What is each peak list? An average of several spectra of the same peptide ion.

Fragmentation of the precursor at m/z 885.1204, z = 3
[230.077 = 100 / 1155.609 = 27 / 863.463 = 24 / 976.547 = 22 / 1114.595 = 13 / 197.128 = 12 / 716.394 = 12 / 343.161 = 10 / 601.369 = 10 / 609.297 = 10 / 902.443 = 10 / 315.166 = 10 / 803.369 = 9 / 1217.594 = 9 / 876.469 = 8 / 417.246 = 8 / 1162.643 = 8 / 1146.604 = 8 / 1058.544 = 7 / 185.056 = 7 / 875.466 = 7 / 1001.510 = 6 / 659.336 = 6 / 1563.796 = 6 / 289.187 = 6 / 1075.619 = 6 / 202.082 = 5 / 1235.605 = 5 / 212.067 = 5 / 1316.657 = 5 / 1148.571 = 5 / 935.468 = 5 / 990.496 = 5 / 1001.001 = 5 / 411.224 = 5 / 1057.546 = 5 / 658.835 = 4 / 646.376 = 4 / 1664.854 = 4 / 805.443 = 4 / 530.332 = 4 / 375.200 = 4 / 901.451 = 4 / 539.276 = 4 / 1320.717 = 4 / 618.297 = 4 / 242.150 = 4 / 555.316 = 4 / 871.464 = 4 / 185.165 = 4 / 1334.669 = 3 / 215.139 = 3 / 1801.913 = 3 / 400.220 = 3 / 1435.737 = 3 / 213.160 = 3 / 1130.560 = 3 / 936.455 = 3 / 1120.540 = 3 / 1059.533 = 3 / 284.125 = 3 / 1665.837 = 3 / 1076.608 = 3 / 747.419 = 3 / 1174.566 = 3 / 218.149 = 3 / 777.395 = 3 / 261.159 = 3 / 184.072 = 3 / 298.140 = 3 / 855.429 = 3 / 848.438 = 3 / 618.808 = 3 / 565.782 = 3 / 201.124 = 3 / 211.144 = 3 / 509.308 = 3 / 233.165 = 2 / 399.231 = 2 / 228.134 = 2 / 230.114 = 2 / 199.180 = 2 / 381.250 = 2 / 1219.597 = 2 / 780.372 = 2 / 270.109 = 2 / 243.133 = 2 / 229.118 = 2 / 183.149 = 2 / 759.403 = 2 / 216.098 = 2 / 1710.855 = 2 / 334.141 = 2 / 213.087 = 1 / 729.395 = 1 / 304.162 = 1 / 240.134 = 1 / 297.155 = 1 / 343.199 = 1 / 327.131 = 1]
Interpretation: N[+0.9840]N[+0.9840]IPVIAQHTGADSASVIFDAIQAAK
Certainty: highly likely, 85%
Next best: NN[+0.9840]IPVIAQ[+0.9840]HTGADSASVIFDAIQAAK - less likely, 10%
These differ only in where the modification sits.
Mods: deamidation on N1 and deamidation on N2
Calculated mass: 2652.3395 Da
Backbone bonds with an ion: 18 of 25
Protein match: Signal recognition particle receptor FtsY (ftsY, P10121)
Protein's organism: Escherichia coli
Order taken from the database: N1-I3, P4-V5, A7-Q8, G11-A12, S14-A15, A25-K26
Marked peaks (best match): 201.124 (y2-NH3+), 218.149 (y2+), 230.114 (int(TGA)), 289.187 (y3+), 334.141 (int(FDA)), 381.250 (int(PVIA)), 399.231 (y4-H2O+), 400.220 (y4-NH3+), 417.246 (y4+), 509.308 (int(PVIAQ)), 530.332 (y5+), 565.782 (b11-NH3++), 601.369 (y6+), 646.376 (int(PVIAQH)), 716.394 (y7+), 863.463 (y8+), 901.451 (y18++), 976.547 (y9+), 1001.001 (y20++), 1001.510 (y20++ iso1), 1057.546 (y21++), 1075.619 (y10+), 1076.608 (y10+ iso1), 1130.560 (b11-NH3+), 1146.604 (y23-H2O++), 1155.609 (y23++), 1162.643 (y11+), 1174.566 (b23-NH3++), 1320.717 (y13+), 1435.737 (y14+), 1563.796 (y16+), 1664.854 (y17+), 1665.837 (y17+ iso1), 1801.913 (y18+)

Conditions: The sample was obtained from Escherichia coli. Fragmented using HCD.